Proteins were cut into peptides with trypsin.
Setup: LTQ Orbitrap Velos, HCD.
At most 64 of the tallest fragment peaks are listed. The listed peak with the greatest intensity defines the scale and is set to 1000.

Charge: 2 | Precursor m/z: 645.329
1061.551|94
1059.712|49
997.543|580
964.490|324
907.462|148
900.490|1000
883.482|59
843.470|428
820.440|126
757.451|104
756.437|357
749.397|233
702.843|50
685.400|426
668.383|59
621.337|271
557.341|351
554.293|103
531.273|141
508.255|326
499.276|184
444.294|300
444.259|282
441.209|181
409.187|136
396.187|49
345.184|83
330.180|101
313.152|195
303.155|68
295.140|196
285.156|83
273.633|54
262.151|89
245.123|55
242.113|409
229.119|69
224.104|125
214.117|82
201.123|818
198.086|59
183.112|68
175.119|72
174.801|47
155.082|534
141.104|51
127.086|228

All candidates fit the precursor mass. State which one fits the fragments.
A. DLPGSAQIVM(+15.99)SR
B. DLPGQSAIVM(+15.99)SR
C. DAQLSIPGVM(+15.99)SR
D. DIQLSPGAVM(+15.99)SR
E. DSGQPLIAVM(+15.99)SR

It is A, DLPGSAQIVM(+15.99)SR.

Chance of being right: 99%
Assignments:
175.119	y1
262.151	y2
409.187	y3
508.255	y4
621.337	y5
749.397	y6
820.440	y7
907.462	y8
964.490	y9
1061.551	y10
531.273	y10^2
229.119	b2
245.123	y2-NH3
444.259	y4-CH4SO
557.341	y5-CH4SO
685.400	y6-CH4SO
756.437	y7-CH4SO
843.470	y8-CH4SO
900.490	y9-CH4SO
997.543	y10-CH4SO
499.276	y10-CH4SO^2
201.123	a2
224.104	internal-PGS-H2O
242.113	internal-PGS
313.152	internal-PGSA
441.209	internal-PGSAQ
554.293	internal-PGSAQI